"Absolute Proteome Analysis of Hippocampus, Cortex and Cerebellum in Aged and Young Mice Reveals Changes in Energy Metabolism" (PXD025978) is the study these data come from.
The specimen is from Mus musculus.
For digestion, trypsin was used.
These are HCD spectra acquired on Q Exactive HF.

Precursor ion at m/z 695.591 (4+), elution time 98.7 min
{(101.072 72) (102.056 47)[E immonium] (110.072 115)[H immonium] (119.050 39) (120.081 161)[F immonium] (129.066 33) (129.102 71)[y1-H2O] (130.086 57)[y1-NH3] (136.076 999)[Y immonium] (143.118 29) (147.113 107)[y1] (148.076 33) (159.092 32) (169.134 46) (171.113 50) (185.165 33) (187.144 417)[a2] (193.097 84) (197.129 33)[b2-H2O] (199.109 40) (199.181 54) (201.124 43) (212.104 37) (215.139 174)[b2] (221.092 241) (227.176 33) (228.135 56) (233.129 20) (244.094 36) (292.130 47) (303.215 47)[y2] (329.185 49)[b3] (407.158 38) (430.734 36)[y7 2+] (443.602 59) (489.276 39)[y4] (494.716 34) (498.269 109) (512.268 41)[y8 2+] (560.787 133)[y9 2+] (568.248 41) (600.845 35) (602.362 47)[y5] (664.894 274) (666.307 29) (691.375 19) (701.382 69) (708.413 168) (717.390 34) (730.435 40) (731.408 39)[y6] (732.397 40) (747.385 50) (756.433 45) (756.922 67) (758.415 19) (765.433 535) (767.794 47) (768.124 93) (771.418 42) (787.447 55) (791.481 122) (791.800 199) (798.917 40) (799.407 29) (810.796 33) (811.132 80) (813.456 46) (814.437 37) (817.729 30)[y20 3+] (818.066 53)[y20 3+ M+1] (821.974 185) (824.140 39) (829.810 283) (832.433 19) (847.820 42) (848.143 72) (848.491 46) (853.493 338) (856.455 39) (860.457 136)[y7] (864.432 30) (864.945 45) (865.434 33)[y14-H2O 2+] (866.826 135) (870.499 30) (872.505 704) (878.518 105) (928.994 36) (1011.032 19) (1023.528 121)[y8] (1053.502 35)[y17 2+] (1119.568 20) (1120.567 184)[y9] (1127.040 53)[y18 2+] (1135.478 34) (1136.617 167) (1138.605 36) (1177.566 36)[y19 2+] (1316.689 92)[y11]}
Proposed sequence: TLNPTFDENFHFPVPYEELADRK
Est. probability: 99%
Molecular formula: C128H183N31O39 | Monoisotopic mass: 2778.3289 Da | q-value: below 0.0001 | Protein match: Synaptotagmin-6 (Syt6, Q9R0N8) | Species: Mus musculus | Order not shown by the fragments: T1-L2, D7-F12, P13-V14, A20-D21